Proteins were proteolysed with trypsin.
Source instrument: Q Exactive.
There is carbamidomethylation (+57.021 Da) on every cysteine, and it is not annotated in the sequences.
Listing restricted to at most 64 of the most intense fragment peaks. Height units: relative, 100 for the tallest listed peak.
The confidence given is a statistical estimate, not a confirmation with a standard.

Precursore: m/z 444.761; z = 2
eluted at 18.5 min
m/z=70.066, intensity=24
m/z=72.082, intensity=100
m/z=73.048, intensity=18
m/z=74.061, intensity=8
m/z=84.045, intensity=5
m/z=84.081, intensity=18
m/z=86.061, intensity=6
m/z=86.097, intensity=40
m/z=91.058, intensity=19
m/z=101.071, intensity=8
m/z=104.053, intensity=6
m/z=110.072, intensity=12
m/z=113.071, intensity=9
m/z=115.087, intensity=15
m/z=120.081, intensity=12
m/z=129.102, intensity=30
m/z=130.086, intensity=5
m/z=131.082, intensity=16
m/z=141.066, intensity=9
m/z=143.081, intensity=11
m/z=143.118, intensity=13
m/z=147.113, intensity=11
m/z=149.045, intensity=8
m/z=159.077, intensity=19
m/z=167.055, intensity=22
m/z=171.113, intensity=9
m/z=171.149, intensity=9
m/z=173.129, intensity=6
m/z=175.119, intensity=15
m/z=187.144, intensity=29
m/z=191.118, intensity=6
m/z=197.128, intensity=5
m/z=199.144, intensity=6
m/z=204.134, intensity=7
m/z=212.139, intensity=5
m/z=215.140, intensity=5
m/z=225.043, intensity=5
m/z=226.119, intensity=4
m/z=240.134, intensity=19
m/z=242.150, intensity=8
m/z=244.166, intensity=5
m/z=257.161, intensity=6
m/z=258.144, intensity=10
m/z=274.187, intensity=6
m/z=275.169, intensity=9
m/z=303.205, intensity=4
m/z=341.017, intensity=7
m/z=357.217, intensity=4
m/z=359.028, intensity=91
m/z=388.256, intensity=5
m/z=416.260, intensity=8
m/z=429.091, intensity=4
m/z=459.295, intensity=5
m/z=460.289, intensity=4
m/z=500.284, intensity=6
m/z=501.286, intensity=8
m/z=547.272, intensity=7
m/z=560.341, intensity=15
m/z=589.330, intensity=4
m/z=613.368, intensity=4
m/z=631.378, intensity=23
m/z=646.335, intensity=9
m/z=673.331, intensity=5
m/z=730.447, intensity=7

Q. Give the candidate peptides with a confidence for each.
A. GTVATALQK (confident, 99%)

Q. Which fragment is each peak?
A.
imm. V 72.08
imm. L/I 86.10
y1-H2O 129.10
y6 631.38
b3-H2O 240.13
b2 159.08
imm. K-NH3 84.08
a2 131.08
y5 560.34
y1 147.11
b3 258.14
b2-H2O 141.07
y2 275.17
imm. T 74.06
imm. Q 101.07
y7 730.45
y2-H2O 257.16
y1-NH3 130.09
y4 459.30
imm. Q-NH3 84.05
y3 388.26
y6-H2O 613.37
y7-NH3²⁺ 357.22

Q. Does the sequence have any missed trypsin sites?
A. No.

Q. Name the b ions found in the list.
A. b2 and b3.

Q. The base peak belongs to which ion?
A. m/z 72.082 represents imm. V, namely the immonium ion of valine.

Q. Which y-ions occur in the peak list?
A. y1, y2, y3, y4, y5, y6 and y7.